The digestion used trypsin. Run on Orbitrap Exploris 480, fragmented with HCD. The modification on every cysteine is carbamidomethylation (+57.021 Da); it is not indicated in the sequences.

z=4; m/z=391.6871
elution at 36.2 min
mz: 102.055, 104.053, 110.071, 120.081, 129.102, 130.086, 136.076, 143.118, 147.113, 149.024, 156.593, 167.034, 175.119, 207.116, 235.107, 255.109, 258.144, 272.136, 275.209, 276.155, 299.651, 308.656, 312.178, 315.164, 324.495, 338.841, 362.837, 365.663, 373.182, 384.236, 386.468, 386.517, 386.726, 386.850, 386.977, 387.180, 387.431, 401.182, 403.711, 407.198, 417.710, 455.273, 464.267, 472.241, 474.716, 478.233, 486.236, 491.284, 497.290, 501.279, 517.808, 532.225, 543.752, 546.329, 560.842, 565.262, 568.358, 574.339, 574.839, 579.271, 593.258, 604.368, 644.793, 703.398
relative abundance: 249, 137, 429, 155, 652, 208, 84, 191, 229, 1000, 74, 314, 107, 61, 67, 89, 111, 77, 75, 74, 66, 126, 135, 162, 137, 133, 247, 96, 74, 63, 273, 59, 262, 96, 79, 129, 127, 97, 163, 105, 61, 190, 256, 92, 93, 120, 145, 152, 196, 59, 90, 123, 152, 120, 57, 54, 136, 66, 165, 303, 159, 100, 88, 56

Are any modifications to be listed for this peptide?
Modifications to report: none.

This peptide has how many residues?
Length: 13 residues.

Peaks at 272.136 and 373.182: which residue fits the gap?
With a residue mass of 101.048, threonine (T) matches the gap of 101.046.

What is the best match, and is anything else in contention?
DRTKDFAHDAMEK, probability 99%

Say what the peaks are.
102.055 (Imm-E) | 104.053 (Imm-M) | 110.071 (Imm-H) | 120.081 (Imm-F) | 129.102 (y1-18) | 130.086 (y1-17) | 147.113 (y1) | 255.109 (b2-17) | 258.144 (y2-18) | 272.136 (b2) | 276.155 (y2) | 299.651 (b5-18^2) | 308.656 (b5^2) | 324.495 (b8^3) | 362.837 (b9^3) | 365.663 (y6^2) | 373.182 (b3) | 386.517 (b10^3) | 387.180 (precursor-18^4) | 387.431 (precursor-17^4) | 401.182 (y7^2) | 407.198 (y3) | 417.710 (b7^2) | 474.716 (y8^2) | 478.233 (y4) | 486.236 (b8^2) | 501.279 (b4) | 532.225 (y9^2) | 543.752 (b9^2) | 579.271 (b10^2) | 593.258 (y5) | 644.793 (b11^2)

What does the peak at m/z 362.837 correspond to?
At m/z 362.837 the ion is b9^3, which denotes the first 9 residues (DRTKDFAHD), charge 3+.